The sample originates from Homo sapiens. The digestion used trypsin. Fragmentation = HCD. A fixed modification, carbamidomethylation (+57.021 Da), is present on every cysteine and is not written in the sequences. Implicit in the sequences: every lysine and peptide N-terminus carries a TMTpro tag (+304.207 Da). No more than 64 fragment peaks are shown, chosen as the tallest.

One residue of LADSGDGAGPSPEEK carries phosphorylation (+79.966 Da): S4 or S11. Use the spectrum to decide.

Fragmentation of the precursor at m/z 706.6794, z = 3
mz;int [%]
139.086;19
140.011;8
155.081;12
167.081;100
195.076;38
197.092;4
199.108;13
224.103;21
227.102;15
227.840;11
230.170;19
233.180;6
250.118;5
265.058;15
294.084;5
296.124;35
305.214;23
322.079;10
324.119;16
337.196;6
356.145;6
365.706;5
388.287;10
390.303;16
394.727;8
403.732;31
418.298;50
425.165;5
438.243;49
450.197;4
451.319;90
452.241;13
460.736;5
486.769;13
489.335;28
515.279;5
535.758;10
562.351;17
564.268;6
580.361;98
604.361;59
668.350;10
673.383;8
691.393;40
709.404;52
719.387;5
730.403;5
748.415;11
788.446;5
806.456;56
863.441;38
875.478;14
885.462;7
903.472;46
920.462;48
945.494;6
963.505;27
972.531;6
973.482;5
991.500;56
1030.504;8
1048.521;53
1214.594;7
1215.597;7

b7 at 920.462, b8 at 991.500 and b9 at 1048.521 can be matched with the modification on S11, but not with it on S4. The site turns out to be S11: LADSGDGAGPS(+79.97)PEEK.

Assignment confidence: high
Fragment assignments: 451.32 = y1, 580.36 = y2, 709.40 = y3, 806.46 = y4, 403.73 = y4++, 535.76 = y6++, 564.27 = y7++, 418.30 = b1, 489.34 = b2, 604.36 = b3, 691.39 = b4, 748.42 = b5, 863.44 = b6, 920.46 = b7, 991.50 = b8, 1048.52 = b9, 562.35 = y2-H2O, 788.45 = y4-H2O, 394.73 = y4-H2O++, 875.48 = y5-H3PO4, 438.24 = y5-H3PO4++, 972.53 = y6-H3PO4, 486.77 = y6-H3PO4++, 515.28 = y7-H3PO4++, 673.38 = b4-H2O, 730.40 = b5-H2O, 973.48 = b8-H2O, 1030.50 = b9-H2O, 1214.59 = b11-H3PO4, 390.30 = a1, 963.51 = a8, 155.08 = GP internal, 199.11 = PE-CO internal, 227.10 = PE internal, 265.06 = PS(+79.97) internal, 322.08 = GPS(+79.97) internal, 356.15 = PEE internal, 305.21 = intact tag, 1215.60 = b11-H3PO4 M+1